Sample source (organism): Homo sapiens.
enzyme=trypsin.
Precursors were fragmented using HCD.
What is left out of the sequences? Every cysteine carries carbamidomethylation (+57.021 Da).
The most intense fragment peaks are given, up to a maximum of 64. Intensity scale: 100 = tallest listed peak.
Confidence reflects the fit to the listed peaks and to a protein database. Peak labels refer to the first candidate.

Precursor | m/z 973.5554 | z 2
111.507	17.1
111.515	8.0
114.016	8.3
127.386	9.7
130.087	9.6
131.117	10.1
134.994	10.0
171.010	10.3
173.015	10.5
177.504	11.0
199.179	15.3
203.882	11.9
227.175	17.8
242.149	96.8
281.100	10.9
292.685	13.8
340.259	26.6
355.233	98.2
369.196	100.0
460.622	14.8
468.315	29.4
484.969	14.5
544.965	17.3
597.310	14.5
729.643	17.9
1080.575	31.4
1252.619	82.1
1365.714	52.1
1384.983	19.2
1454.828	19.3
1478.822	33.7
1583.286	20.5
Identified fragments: y(3) +HGR = 369.20; y(5) +LD = 597.31; y(9) = 1080.58; y(11) +GD = 1252.62; y(12) +L = 1365.71; y(13) +L = 1478.82; b(2) +IQ = 242.15; b(3) +L = 355.23; b(4) +L = 468.32; int LL-28 = 199.18; int LL = 227.18; int LLL = 340.26
Top hit: IQLLLLGDLLEQLDHGR (confidence 99%)
PTMs: none | Theoretical neutral mass: 1945.0997 Da | Matched intensity: 69% | Bond coverage: 8 of 16 | Taxon: Homo sapiens | Observed mass: 1945.096 Da